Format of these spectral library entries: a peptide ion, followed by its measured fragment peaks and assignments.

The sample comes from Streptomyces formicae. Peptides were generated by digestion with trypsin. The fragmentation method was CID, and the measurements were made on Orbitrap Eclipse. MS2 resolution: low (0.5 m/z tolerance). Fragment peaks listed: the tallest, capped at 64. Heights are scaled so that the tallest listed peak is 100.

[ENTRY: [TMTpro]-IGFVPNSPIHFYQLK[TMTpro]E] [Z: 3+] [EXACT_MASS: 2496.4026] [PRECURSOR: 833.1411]
- 418.2,10
- 451.3,11
- 580.4,28 [y2]
- 581.4,9 [y2 iso1]
- 622.3,16 [b3]
- 634.8,21 [y7^2+]
- 635.3,17
- 670.4,12
- 683.9,41
- 684.4,44 [b10^2+]
- 684.9,19
- 693.4,21 [y3]
- 694.6,9 [y3 iso1]
- 718.4,14
- 721.5,55 [b4]
- 722.5,25 [b4 iso1]
- 740.7,12
- 757.4,33
- 757.9,34 [b11^2+]
- 775.0,9
- 784.3,100 [b15^3+]
- 784.9,23
- 798.5,30
- 804.5,9 [y4-NH3]
- 805.5,12
- 806.8,11
- 807.3,20
- 807.7,8
- 815.4,32
- 816.1,10
- 816.5,9
- 821.6,21 [y4]
- 822.6,9 [y4 iso1]
- 888.9,13 [y12^2+]
- 889.4,21
- 889.9,8
- 902.9,15
- 903.5,33
- 904.0,12
- 959.5,14
- 960.0,25 [b14^2+]
- 960.7,9
- 984.6,48 [y5]
- 985.5,33 [y5 iso1]
- 1041.0,20
- 1131.6,28 [y6]
- 1132.6,27
- 1133.5,8
- 1134.1,9
- 1135.1,12
- 1135.6,8
- 1144.6,8
- 1169.1,16
- 1169.6,46
- 1170.1,23
- 1170.6,19
- 1171.1,32
- 1171.6,22
- 1172.1,27
- 1172.6,16
- 1215.7,16
- 1229.7,20 [b9]
- 1230.8,26
- 1269.7,9
Conf.: secure

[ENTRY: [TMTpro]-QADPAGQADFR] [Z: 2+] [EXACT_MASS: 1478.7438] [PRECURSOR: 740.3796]
- 305.2,3 [y2-NH3]
- 322.2,25 [y2]
- 433.2,5 [b1]
- 504.2,3 [b2]
- 587.4,3
- 599.1,2
- 602.4,4 [b3-NH3]
- 618.3,3 [y5-H2O]
- 619.3,94 [b3]
- 620.4,8 [b3 iso1]
- 623.5,2
- 651.3,3
- 656.3,2
- 661.5,2
- 665.2,2
- 667.3,4
- 667.8,2
- 672.3,3
- 680.2,3
- 686.5,3
- 687.9,8
- 691.4,2
- 693.2,3 [y6]
- 695.4,3
- 696.5,4
- 697.2,3
- 700.6,4
- 703.8,3
- 704.7,6
- 705.4,11
- 708.4,7
- 709.7,5
- 712.3,3
- 713.9,4
- 714.3,7
- 718.3,11
- 719.1,14
- 719.5,4
- 722.4,37
- 723.3,8
- 723.9,5
- 728.2,4
- 728.6,8
- 731.4,15 [prec-H2O^2+]
- 731.9,6
- 787.3,3 [b5]
- 861.4,100 [y8]
- 862.4,12 [y8 iso1]
- 863.3,2
- 972.4,3 [b7]
- 976.4,3 [y9]
- 1047.4,3 [y10]
- 1158.6,44 [b9]
- 1159.6,4 [b9 iso1]
- 1173.6,3
- 1305.7,3 [b10]
- 1318.7,3
- 1319.6,10
- 1320.6,3
- 1321.6,5
- 1322.6,6
- 1323.6,8
- 1324.7,10
- 1325.6,8
Conf.: secure

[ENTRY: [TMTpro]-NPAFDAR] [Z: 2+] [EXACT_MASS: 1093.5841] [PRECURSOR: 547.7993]
- 175.2,2 [y1]
- 229.1,2
- 246.1,51 [y2]
- 246.5,2
- 247.1,1
- 419.2,10 [b1]
- 512.6,1
- 538.8,4 [prec-H2O^2+]
- 587.3,3 [b3]
- 676.4,5 [y6]
- 734.4,3 [b4]
- 848.9,1
- 849.5,100 [b5]
- 850.4,6 [b5 iso1]
- 920.5,3 [b6]
- 933.4,1
- 934.4,3
- 936.5,1
- 937.4,3
- 938.4,9
- 939.5,12
- 940.4,2
Conf.: secure